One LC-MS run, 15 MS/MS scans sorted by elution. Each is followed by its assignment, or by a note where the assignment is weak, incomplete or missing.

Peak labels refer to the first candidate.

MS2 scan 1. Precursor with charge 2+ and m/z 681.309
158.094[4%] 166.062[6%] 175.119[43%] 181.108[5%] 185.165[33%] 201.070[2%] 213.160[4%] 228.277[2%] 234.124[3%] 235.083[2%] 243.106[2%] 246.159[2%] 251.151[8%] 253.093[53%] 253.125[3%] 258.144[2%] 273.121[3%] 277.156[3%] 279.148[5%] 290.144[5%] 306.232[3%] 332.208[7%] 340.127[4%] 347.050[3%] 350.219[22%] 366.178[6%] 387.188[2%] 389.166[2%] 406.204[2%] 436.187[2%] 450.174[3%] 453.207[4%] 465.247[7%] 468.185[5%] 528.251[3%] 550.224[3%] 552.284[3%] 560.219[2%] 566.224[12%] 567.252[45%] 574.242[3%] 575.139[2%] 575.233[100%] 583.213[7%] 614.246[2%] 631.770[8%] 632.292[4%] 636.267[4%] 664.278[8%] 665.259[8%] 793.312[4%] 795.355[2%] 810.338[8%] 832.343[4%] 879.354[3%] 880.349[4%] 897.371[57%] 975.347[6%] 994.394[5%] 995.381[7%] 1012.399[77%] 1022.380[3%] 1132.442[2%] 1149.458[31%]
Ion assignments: 175.119 y(1), 290.144 y(2), 453.207 y(3), 567.252 y(4), 810.338 y(6), 897.371 y(7), 1012.399 y(8), 1149.458 y(9), 575.233 y(9)^2, 631.770 y(10)^2, 213.160 b(2), 350.219 b(3), 465.247 b(4), 552.284 b(5), 795.355 b(7), 158.094 y(1)-NH3, 273.121 y(2)-NH3, 436.187 y(3)-NH3, 550.224 y(4)-NH3, 665.259 y(5)-NH3, 793.312 y(6)-NH3, 879.354 y(7)-H2O, 880.349 y(7)-NH3, 994.394 y(8)-H2O, 995.381 y(8)-NH3, 1132.442 y(9)-NH3, 566.224 y(9)-H2O^2, 332.208 b(3)-H2O, 185.165 a(2), 251.151 int. IH, 253.093 int. HD, 340.127 int. HDS, 366.178 int. IHD, 468.185 int. HDSQ
Proposed peptides:
* VIHDSQN(deam)NYDR (prob. 0.98)

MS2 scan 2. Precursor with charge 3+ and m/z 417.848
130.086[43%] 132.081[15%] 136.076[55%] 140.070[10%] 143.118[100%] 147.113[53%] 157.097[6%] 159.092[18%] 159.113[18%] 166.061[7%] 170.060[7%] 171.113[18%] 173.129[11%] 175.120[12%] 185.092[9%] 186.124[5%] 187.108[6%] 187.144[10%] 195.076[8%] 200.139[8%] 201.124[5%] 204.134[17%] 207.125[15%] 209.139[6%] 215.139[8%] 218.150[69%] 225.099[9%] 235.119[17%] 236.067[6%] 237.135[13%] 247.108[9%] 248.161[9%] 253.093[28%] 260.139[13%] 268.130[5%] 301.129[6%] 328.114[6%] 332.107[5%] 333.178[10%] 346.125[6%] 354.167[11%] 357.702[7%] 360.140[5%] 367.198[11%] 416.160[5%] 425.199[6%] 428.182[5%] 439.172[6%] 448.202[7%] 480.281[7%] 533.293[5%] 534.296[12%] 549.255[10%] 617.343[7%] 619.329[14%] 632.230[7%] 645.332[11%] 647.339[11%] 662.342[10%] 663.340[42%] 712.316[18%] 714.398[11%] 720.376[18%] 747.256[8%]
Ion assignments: 147.113 y(1), 218.150 y(2), 333.178 y(3), 448.202 y(4), 549.255 y(5), 425.199 y(7)^2, 130.086 y(1)-NH3, 200.139 y(2)-H2O, 201.124 y(2)-NH3, 260.139 a(2), 332.107 int. TDD, 416.160 int. DH(ox)F, 159.092 imm. W
Proposed peptides:
* TWDH(ox)FTDDAK (prob. 0.25)
* TW(ox)DHFTDDAK (prob. 0.20)
These differ only in where the modification sits.

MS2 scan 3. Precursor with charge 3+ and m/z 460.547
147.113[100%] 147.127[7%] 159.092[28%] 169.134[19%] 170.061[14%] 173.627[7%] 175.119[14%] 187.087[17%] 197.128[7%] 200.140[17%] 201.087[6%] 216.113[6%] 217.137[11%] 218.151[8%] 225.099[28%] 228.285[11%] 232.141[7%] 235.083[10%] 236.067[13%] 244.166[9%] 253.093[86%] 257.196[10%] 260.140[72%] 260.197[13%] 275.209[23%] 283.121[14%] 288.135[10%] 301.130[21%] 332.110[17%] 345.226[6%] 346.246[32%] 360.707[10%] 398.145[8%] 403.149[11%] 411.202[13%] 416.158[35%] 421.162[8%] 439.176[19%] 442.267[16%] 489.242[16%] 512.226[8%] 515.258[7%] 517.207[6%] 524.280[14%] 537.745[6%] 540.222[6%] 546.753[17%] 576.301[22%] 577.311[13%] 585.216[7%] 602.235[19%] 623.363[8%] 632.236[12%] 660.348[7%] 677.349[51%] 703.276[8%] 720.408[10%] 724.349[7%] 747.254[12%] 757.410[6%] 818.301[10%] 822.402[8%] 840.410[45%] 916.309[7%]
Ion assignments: none made
Proposed peptides: none found

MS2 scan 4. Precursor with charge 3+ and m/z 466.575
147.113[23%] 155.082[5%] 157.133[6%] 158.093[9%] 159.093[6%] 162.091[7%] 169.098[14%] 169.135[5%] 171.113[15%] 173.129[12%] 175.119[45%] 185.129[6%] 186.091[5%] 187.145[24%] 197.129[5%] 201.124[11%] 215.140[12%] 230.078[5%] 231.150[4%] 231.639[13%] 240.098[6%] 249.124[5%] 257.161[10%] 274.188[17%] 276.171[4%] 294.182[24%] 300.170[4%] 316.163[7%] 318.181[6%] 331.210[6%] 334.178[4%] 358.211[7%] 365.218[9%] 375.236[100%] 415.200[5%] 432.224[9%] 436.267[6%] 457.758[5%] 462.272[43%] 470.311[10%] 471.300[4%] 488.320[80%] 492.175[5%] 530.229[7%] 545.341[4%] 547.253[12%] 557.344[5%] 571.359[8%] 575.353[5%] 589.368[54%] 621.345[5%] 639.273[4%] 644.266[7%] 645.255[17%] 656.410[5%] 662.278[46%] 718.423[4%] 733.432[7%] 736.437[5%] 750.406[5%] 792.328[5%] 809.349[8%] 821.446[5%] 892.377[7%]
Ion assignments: 175.119 y(1), 274.188 y(2), 375.236 y(3), 488.320 y(4), 589.368 y(5), 736.437 y(6), 171.113 b(1), 318.181 b(2), 432.224 b(3), 547.253 b(4), 662.278 b(5), 809.349 b(6), 158.093 y(1)-NH3, 257.161 y(2)-NH3, 358.211 y(3)-NH3, 470.311 y(4)-H2O, 571.359 y(5)-H2O, 718.423 y(6)-H2O, 300.170 b(2)-H2O, 415.200 b(3)-NH3, 530.229 b(4)-NH3, 644.266 b(5)-H2O, 645.255 b(5)-NH3, 792.328 b(6)-NH3, 892.377 b(7)-H2O, 173.129 int. TV-CO, 187.145 int. TL-CO, 197.129 int. TL-H2O, 201.124 int. TV, 215.140 int. TL, 230.078 int. ND, 249.124 int. FT, 492.175 int. FNDD
Proposed peptides:
* (ac)-KFNDDFTLTVR (prob. 0.90)

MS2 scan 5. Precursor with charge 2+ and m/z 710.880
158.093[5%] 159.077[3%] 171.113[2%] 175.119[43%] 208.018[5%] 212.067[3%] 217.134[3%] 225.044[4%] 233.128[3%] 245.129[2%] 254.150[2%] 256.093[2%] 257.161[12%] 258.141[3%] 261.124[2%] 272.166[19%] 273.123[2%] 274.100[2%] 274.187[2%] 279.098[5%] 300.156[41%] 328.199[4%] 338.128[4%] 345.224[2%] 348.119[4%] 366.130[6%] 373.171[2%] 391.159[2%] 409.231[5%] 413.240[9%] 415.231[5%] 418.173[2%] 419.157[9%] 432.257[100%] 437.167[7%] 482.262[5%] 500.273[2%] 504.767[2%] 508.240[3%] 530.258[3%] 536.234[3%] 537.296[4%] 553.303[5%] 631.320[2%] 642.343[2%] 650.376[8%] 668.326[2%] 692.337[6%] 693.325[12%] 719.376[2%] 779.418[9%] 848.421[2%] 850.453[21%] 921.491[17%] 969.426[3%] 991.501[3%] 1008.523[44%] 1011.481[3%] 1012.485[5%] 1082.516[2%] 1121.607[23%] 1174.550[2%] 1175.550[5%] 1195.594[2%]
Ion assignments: 175.119 y(1), 409.231 y(3), 650.376 y(5), 779.418 y(6), 850.453 y(7), 921.491 y(8), 1008.523 y(9), 504.767 y(9)^2, 1121.607 y(10), 300.156 b(3), 413.240 b(4), 500.273 b(5), 642.343 b(7), 158.093 y(1)-NH3, 991.501 y(9)-NH3, 482.262 b(5)-H2O, 553.303 b(6)-H2O, 159.077 a(2)
Proposed peptides:
* (fo)-SAILSAAELQHPR (prob. 0.70)
* S(fo)AILSAAELQHPR (prob. 0.10)
These differ only in where the modification sits.

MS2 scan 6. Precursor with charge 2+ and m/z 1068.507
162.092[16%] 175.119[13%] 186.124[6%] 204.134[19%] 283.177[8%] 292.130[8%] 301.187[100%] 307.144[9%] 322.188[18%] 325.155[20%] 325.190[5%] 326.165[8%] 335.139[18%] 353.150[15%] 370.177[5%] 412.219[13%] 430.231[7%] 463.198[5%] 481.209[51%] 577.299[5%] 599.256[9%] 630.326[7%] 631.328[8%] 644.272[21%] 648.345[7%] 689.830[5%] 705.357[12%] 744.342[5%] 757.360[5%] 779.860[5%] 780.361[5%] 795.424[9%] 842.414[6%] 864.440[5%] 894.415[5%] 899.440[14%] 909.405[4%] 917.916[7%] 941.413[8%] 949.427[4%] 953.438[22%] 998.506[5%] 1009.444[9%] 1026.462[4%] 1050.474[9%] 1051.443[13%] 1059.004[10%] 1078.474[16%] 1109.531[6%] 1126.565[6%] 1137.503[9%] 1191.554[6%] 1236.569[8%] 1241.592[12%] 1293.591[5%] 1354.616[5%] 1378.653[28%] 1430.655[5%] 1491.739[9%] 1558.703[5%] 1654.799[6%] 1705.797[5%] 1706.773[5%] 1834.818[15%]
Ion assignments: 204.134 y(2), 301.187 y(3), 430.231 y(4), 577.299 y(5), 705.357 y(7), 842.414 y(8), 899.440 y(9), 998.506 y(10), 1126.565 y(11), 1241.592 y(12), 1378.653 y(13), 689.830 y(13)^2, 1491.739 y(14), 1654.799 y(15), 780.361 b(13)^2, 1706.773 b(14), 186.124 y(2)-H2O, 283.177 y(3)-H2O, 412.219 y(4)-H2O, 630.326 y(6)-H2O, 1109.531 y(11)-NH3, 909.405 b(15)-H2O^2
Proposed peptides:
* (carb)-FYQYIHDQVGHGAFEPGK (prob. 0.85)

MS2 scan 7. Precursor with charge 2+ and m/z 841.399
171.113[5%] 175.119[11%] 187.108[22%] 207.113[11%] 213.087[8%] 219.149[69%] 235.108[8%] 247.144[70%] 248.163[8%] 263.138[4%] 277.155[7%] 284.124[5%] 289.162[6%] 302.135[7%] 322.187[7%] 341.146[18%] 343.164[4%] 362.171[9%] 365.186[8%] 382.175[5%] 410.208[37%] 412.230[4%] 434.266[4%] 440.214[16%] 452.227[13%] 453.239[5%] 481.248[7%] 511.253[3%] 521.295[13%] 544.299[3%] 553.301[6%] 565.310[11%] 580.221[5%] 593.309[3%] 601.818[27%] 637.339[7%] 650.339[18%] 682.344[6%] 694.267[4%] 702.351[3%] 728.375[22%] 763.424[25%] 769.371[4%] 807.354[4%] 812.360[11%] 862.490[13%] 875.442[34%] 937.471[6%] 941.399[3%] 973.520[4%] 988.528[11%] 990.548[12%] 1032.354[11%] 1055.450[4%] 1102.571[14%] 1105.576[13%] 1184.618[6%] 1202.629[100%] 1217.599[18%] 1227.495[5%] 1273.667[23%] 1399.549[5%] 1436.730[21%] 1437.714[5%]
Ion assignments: 175.119 y(1), 289.162 y(2), 452.227 y(3), 565.310 y(4), 728.375 y(5), 875.442 y(6), 988.528 y(7), 1102.571 y(8), 1217.599 y(9), 702.351 y(10)^2, 580.221 b(4), 694.267 b(5), 807.354 b(6)
Proposed peptides:
* YDK(cm)DNLFYIYNR (prob. 0.75)

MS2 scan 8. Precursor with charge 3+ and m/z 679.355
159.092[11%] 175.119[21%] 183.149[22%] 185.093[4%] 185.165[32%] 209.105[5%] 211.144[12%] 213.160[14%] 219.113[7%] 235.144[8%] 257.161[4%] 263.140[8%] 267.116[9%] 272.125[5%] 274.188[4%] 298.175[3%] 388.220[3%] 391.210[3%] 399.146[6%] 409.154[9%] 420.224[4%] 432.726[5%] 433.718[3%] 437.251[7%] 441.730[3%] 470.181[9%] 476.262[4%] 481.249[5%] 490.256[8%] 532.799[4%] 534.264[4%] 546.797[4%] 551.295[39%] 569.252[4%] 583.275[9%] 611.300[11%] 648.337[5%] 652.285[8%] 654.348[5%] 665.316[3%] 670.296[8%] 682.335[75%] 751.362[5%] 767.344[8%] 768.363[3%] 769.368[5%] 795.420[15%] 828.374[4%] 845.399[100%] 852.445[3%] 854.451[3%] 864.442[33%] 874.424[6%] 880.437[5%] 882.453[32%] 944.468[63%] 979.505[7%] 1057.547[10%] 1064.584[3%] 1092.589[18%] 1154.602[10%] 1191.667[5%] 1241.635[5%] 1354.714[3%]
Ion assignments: none made
Proposed peptides: no confident match

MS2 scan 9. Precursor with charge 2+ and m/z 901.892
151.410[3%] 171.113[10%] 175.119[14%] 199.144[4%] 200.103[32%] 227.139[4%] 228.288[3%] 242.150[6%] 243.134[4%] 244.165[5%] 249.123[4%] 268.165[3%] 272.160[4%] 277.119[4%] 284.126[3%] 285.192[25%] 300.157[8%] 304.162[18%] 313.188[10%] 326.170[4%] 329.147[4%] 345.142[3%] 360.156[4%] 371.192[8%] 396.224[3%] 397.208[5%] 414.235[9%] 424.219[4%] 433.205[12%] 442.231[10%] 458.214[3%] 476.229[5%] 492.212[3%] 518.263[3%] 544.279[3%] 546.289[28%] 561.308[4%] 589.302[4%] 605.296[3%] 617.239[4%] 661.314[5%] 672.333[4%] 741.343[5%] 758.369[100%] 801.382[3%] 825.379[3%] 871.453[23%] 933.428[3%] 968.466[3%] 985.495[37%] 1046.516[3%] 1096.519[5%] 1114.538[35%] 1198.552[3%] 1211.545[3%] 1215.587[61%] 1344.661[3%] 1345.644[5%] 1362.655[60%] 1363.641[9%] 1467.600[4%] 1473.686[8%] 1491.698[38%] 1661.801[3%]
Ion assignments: 476.229 y(4), 825.379 y(6), 171.113 b(1), 272.160 b(2), 617.239 b(5), 244.165 a(2)
Proposed peptides:
* (cam)-ITDDDLTM(ox)YWDDVK (prob. 0.35)

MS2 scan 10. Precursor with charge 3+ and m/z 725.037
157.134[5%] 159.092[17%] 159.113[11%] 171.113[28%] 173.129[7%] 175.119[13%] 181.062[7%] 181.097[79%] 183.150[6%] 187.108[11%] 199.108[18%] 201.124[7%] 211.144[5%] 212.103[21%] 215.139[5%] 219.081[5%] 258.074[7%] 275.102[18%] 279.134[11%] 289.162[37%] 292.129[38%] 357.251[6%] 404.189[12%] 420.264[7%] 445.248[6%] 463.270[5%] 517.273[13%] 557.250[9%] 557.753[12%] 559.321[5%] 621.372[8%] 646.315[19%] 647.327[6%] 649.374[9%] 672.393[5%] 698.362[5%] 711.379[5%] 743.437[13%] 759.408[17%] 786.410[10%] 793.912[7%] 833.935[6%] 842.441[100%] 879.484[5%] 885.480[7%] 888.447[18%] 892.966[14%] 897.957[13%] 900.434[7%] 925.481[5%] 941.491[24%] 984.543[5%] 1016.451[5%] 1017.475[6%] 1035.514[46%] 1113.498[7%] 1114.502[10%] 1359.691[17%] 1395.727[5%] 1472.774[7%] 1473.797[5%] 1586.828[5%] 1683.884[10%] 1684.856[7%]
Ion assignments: 175.119 y(1), 289.162 y(3), 404.189 y(4), 517.273 y(5), 646.315 y(6), 759.408 y(7), 888.447 y(8), 1035.514 y(9), 1359.691 y(12), 1472.774 y(13), 1586.828 y(14), 793.912 y(14)^2, 1683.884 y(15), 842.441 y(15)^2, 892.966 y(16)^2, 941.491 y(17)^2, 292.129 b(2), 833.935 y(15)-NH3^2, 275.102 b(2)-NH3, 171.113 int. PT-CO, 181.097 int. PT-H2O, 199.108 int. PT, 212.103 int. PN
Proposed peptides:
* YQPTPNID(-h2o)KVFEIEIDGGR (prob. 0.85)

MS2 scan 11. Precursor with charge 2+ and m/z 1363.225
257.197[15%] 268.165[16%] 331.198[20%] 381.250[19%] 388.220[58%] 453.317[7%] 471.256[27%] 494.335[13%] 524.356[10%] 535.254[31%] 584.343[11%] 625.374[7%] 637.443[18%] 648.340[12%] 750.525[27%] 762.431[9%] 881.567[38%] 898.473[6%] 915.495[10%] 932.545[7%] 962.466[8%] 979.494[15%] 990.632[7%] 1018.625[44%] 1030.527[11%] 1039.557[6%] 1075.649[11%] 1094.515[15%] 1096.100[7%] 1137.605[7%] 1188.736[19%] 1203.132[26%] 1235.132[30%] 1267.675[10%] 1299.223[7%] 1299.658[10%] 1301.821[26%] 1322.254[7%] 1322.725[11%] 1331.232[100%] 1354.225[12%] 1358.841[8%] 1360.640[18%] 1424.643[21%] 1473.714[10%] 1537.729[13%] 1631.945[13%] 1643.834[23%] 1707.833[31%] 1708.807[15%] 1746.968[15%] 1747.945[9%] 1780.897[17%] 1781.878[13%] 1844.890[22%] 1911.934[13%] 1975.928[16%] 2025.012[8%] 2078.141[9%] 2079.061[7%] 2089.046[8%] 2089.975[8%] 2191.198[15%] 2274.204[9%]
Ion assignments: 331.198 y(3), 388.220 y(4), 535.254 y(5), 648.340 y(6), 979.494 y(8), 1094.515 y(9), 1424.643 y(13), 1537.729 y(14), 1707.833 y(16), 1844.890 y(17), 1975.928 y(18), 1235.132 y(23)^2, 257.197 b(2), 453.317 b(4), 524.356 b(5), 637.443 b(6), 750.525 b(7), 881.567 b(8), 1018.625 b(9), 1075.649 b(10), 1188.736 b(11), 1301.821 b(12), 1358.841 b(13), 1631.945 b(16), 1746.968 b(17), 2078.141 b(19), 1039.557 b(19)^2, 2191.198 b(20), 1096.100 b(20)^2, 471.256 y(5)-CH4SO, 584.343 y(6)-CH4SO, 915.495 y(8)-CH4SO, 962.466 y(8)-NH3, 1030.527 y(9)-CH4SO, 1360.640 y(13)-CH4SO, 1643.834 y(16)-CH4SO, 1780.897 y(17)-CH4SO, 1911.934 y(18)-CH4SO, 2025.012 y(19)-CH4SO, 1203.132 y(23)-CH4SO^2, 990.632 a(9), 1331.232 prec-CH4SO^2, 1354.225 prec-H2O^2, 268.165 int. PVA, 381.250 int. PVAL, 494.335 int. PVALL, 625.374 int. PVALLM
Proposed peptides:
* KKPVALLMHGLLGSADDW(diox)LLM(ox)GPSK (prob. 0.90)

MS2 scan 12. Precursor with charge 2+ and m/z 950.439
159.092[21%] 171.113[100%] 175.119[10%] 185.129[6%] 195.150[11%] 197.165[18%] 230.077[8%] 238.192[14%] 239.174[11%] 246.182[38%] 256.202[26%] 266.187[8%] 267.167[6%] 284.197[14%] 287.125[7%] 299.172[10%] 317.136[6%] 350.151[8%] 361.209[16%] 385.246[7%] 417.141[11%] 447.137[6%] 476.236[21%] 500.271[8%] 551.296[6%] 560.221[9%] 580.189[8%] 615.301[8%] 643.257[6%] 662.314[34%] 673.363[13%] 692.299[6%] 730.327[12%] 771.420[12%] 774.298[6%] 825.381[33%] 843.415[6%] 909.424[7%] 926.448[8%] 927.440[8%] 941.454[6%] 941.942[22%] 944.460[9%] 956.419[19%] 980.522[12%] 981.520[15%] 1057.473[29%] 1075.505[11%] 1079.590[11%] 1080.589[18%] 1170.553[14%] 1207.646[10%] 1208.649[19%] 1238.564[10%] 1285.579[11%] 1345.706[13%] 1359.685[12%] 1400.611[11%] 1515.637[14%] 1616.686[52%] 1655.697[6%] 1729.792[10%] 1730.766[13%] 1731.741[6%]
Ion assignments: 246.182 y(2), 361.209 y(3), 476.236 y(4), 662.314 y(5), 825.381 y(6), 956.419 y(7), 1057.473 y(8), 1170.553 y(9), 1285.579 y(10), 1400.611 y(11), 1515.637 y(12), 1616.686 y(13), 171.113 b(1), 284.197 b(2), 385.246 b(3), 500.271 b(4), 615.301 b(5), 730.327 b(6), 843.415 b(7), 944.460 b(8), 1075.505 b(9), 1238.564 b(10), 692.299 y(11)-NH3^2, 266.187 b(2)-H2O, 267.167 b(2)-NH3, 926.448 b(8)-H2O, 927.440 b(8)-NH3, 256.202 a(2), 350.151 int. YW, 417.141 int. WDD, 447.137 int. TDDD, 159.092 imm. W
Proposed peptides:
* (ac)-KITDDDLTMYWDDVK (prob. 0.90)

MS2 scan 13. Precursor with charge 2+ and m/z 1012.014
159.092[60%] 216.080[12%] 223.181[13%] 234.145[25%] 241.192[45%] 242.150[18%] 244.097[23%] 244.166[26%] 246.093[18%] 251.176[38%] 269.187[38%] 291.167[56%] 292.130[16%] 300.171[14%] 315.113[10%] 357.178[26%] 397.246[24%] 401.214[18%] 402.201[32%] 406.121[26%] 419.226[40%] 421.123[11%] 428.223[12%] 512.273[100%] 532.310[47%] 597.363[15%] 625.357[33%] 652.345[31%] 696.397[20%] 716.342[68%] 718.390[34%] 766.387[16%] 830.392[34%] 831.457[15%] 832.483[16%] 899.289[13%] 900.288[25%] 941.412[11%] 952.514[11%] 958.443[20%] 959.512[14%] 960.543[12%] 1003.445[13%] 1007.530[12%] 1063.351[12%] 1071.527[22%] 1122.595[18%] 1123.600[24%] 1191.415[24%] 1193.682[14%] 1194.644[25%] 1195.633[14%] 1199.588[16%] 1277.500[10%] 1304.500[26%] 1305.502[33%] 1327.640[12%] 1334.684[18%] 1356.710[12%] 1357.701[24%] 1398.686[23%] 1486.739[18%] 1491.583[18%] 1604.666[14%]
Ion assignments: 244.166 y(2), 716.342 y(6), 830.392 y(7), 958.443 y(8), 1071.527 y(9), 1199.588 y(10), 1327.640 y(11), 1398.686 y(12), 269.187 b(2), 397.246 b(3), 512.273 b(4), 625.357 b(5), 696.397 b(6), 952.514 b(8), 652.345 y(6)-CH4SO, 766.387 y(7)-CH4SO, 941.412 y(8)-NH3, 1007.530 y(9)-CH4SO, 1334.684 y(12)-CH4SO, 251.176 b(2)-H2O, 241.192 a(2), 597.363 a(5), 357.178 int. LQD
Proposed peptides:
* (ac)-ILQDIAQQLQNPNNM(ox)PK (prob. 0.85)

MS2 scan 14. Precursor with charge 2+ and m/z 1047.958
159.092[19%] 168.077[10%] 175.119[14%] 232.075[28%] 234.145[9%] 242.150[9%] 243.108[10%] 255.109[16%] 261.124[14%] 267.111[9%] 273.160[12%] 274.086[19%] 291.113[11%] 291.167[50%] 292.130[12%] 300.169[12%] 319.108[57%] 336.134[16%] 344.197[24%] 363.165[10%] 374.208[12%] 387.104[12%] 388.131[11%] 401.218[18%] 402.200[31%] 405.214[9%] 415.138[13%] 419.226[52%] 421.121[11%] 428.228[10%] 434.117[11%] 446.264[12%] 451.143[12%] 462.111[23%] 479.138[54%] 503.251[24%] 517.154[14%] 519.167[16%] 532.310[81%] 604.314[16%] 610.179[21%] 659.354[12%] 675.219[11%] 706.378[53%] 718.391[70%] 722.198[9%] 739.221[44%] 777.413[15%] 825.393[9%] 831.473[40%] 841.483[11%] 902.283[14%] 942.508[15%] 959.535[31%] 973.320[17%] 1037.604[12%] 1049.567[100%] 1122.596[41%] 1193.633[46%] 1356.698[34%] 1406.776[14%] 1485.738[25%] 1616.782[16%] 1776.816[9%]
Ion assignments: 234.145 y(2), 291.167 y(3), 419.226 y(4), 532.310 y(5), 718.391 y(6), 831.473 y(7), 959.535 y(8), 1122.596 y(9), 1193.633 y(10), 1356.698 y(11), 1485.738 y(12), 1616.782 y(13), 1776.816 y(14), 319.108 b(2), 479.138 b(3), 610.179 b(4), 739.221 b(5), 902.283 b(6), 973.320 b(7), 273.160 y(3)-H2O, 401.218 y(4)-H2O, 402.200 y(4)-NH3, 942.508 y(8)-NH3, 255.109 b(2)-CH4SO, 415.138 b(3)-CH4SO, 462.111 b(3)-NH3, 675.219 b(5)-CH4SO, 722.198 b(5)-NH3, 291.113 a(2), 451.143 a(3), 242.150 int. QL, 292.130 int. YQ, 300.169 int. LW, 363.165 int. AYQ, 405.214 int. YQL, 421.121 int. C(cam)ME, 428.228 int. QLW, 159.092 imm. W
Proposed peptides:
* (cam)-M(ox)NC(cam)MEYAYQLWLQGSK (prob. 0.70)

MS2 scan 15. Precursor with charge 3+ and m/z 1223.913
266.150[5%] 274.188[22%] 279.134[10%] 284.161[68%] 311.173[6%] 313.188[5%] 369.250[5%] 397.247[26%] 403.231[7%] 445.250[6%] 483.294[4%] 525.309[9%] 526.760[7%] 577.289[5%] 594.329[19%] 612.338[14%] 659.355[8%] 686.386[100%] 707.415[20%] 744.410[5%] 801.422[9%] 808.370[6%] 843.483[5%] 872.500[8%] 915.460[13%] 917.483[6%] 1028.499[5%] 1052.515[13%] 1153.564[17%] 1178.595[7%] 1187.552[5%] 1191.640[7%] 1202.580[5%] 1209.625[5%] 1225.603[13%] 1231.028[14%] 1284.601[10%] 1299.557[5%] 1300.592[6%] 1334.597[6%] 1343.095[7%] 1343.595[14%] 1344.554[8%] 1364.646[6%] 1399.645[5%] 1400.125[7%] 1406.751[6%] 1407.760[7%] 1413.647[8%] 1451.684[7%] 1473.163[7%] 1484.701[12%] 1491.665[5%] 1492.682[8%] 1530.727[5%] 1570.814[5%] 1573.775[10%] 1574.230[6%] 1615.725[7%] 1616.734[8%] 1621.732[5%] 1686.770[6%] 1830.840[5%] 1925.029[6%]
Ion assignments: 274.188 y(2), 403.231 y(3), 686.386 y(6), 801.422 y(7), 915.460 y(8), 1052.515 y(9), 526.760 y(9)^2, 1153.564 y(10), 577.289 y(10)^2, 1284.601 y(11), 1413.647 y(12), 1484.701 y(13), 1615.725 y(14), 808.370 y(14)^2, 1686.770 y(15), 1231.028 y(22)^2, 1299.557 y(23)^2, 1343.095 y(24)^2, 1399.645 y(25)^2, 1473.163 y(26)^2, 284.161 b(3), 397.247 b(4), 525.309 b(5), 612.338 b(6), 872.500 b(8), 1407.760 b(13), 1492.682 b(27)^2, 266.150 b(3)-H2O, 594.329 b(6)-H2O, 707.415 b(7)-H2O, 1191.640 b(11)-H2O, 1300.592 b(24)-H2O^2, 369.250 a(4), 313.188 int. AIQ, 1343.595 y(24)^2 13C, 1616.734 y(14) 13C
Proposed peptides:
* (ac)-VAAIQSIFISHPTGEMMQAMAEMTHNDPSVEVR (prob. 0.90)

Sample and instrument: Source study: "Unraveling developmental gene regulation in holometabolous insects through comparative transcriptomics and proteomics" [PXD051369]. Organism(s): Bombyx mori. Experimental condition: material: whole animal; time: egg, freshly laid (white); stage: egg. enzyme=trypsin. Acquisition details: instrument Orbitrap Exploris 480, fragmentation HCD.